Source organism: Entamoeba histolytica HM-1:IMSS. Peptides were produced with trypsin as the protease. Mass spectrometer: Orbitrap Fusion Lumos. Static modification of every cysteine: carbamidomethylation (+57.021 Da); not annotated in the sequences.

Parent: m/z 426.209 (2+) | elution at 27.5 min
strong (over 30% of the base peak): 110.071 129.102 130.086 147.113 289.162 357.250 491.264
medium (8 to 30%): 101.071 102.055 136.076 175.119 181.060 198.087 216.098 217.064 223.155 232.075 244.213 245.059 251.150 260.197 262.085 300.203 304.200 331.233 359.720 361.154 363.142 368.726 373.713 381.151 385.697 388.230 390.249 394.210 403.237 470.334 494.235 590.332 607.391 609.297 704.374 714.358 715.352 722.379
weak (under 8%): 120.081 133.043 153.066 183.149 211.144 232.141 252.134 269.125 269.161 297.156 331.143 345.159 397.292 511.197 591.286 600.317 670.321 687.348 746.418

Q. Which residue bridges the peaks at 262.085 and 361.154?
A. The interval measures 99.069 and matches valine (V), residue mass 99.068.

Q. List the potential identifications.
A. M[+15.9949]NVCALK, probability 99%

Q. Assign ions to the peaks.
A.
mz,ion
129.102,y1-H2O+
130.086,y1-NH3+
133.043,immonium C(cam)
147.113,y1+
198.087,b2-CH4SO+
245.059,b2-NH3+
260.197,y2+
262.085,b2+
297.156,b3-CH4SO+
331.143,VCA internal
331.233,y3+
345.159,CAL internal
361.154,b3+
394.210,p-CH4SO++
491.264,y4+
590.332,y5+
687.348,y6-NH3+
704.374,y6+

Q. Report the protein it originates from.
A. 60S ribosomal protein L18, putative (EHI_079190, C4LXC8), residues 95 to 101.